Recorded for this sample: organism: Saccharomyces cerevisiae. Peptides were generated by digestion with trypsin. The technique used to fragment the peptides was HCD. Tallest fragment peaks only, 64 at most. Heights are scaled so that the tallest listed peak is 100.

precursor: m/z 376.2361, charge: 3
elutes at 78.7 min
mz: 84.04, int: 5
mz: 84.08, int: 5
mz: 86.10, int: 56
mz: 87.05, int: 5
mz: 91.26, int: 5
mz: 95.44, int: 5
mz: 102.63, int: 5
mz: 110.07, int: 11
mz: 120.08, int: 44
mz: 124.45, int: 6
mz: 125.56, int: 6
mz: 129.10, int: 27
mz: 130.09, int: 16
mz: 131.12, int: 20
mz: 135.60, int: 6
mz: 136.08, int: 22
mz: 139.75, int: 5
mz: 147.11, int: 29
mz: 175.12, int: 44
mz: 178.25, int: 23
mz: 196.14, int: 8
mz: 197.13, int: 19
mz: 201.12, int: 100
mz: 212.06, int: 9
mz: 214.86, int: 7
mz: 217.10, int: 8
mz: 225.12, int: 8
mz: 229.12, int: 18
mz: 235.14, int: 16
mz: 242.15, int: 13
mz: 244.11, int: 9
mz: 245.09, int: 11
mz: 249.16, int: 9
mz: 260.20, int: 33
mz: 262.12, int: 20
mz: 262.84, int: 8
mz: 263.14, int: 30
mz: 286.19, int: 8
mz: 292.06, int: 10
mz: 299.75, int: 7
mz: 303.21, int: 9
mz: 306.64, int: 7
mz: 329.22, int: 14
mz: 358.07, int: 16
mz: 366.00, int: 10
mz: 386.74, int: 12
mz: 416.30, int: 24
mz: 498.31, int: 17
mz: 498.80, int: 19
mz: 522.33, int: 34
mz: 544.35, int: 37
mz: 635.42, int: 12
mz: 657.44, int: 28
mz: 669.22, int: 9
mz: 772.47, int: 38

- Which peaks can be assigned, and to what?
  175.12: y1 +R
303.21: y2 +K
416.30: y3 +L
544.35: y4 +Q
657.44: y5 +L
329.22: y5^2
772.47: y6 +D
386.74: y6^2
242.15: b2 +LQ
286.19: y2-NH3
498.31: y8-H2O^2
498.80: y8-NH3^2
225.12: b2-NH3
84.04: Q-NH3 immonium
84.08: K-NH3 immonium
86.10: L/I immonium

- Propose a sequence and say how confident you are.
  LQLDLQLKR - secure, 99%

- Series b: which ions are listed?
  b2.

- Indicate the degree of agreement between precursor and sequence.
  The computed m/z is 376.2363; the error is therefore -0.5 ppm.

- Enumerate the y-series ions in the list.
  y1, y2, y3, y4, y5 and y6.

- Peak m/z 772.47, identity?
  m/z 772.47, ion y6, the last 6 residues (DLQLKR), charge 1+.